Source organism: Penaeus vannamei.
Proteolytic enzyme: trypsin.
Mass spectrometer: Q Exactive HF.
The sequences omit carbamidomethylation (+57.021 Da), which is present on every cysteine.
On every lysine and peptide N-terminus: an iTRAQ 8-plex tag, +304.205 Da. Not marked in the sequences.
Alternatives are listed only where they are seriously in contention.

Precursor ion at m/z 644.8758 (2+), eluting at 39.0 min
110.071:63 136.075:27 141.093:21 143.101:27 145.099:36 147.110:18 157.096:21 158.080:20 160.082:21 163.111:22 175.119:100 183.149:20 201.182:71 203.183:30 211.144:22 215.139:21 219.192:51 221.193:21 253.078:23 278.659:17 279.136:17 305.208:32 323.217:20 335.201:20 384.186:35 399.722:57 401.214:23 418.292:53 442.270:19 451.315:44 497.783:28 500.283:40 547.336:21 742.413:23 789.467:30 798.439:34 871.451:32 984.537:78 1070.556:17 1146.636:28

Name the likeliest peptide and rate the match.
LELEVPER 99%

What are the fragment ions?
175.119 (y1), 418.292 (b1), 500.283 (y4), 384.186 (y3-NH3), 871.451 (y7), 789.467 (b4), 401.214 (y3), 742.413 (y6), 547.336 (b2)

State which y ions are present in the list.
y1, y3, y4, y6 and y7.

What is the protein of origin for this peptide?
Putative ubiquitin-conjugating enzyme E2 T (C7M84_005868, A0A3R7MG72), residues 19 to 26.

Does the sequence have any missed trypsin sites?
Missed sites: 0.

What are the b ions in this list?
b1, b2 and b4.